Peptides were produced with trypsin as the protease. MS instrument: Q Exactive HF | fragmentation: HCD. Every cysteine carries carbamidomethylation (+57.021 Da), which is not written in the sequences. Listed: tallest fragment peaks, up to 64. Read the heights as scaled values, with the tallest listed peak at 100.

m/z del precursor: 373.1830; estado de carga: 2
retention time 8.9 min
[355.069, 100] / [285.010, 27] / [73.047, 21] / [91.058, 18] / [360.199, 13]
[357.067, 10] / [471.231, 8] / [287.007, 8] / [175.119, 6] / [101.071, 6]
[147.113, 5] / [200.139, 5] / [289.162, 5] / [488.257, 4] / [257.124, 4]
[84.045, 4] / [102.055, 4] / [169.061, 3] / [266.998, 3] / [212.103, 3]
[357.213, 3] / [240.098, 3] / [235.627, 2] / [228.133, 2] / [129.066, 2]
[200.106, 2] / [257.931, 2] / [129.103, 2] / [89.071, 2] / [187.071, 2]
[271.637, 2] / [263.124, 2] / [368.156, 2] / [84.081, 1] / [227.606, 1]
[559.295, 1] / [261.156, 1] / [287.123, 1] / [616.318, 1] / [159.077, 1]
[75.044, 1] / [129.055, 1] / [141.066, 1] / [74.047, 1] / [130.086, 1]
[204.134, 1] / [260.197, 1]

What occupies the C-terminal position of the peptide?
It is arginine (R).

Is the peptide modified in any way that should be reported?
No, there is none to report.

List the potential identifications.
1) EGAQANR, probability 99%

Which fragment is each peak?
y3: 360.199
y4-NH3: 471.231
y1: 175.119
Q immonium: 101.071
y2: 289.162
y4: 488.257
E-H2O immonium: 84.045
a1: 102.055
b2-H2O: 169.061
b3-H2O: 240.098
b2: 187.071
y5-NH3++: 271.637
b4-H2O: 368.156
y5: 559.295
y6: 616.318
a2: 159.077

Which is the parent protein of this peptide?
Methylcrotonoyl-CoA carboxylase subunit alpha, mitochondrial (MCCC1, Q96RQ3), residues 701 to 707.

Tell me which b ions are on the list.
b2.

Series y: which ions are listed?
y1, y2, y3, y4, y5 and y6.

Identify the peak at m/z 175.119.
m/z 175.119 is due to y1, that is, the last residue (R), charge 1+.